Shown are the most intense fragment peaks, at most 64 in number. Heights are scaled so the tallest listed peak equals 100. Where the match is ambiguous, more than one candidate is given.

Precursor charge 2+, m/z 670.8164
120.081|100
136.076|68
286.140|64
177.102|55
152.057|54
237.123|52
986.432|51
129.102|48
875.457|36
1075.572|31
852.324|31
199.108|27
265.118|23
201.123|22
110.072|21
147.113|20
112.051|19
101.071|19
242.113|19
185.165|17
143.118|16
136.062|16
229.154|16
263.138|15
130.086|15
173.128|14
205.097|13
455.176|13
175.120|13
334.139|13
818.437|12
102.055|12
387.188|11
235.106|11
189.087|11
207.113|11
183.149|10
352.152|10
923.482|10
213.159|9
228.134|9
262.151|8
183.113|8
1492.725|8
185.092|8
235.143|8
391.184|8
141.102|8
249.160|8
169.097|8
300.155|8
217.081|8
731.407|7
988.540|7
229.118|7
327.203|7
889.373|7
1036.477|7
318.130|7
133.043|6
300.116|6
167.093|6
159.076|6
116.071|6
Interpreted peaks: {"y1": 175.12, "y2": 262.15, "y8": 889.37, "y9": 986.43, "b3": 242.11}
Top candidate: SGPLPPGGWDDSR
Confidence: high, 90%
Mods: none | Explained intensity: 8% | Backbone bonds with an ion: 5 of 12 | From protein: Acetyl-coenzyme A transporter 1 (Slc33a1, Q99J27) | Residues: 27-39 | Taxon: Mus musculus

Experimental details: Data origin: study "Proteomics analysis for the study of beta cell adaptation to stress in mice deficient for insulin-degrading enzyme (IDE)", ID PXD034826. Organism: Mus musculus. Recorded for this sample: strain: NOD; material: pancreatic islets. Digestion protease: trypsin. These spectra were measured on timsTOF. Fragment peaks have been charge-reduced to 1+ wherever their charge could be determined.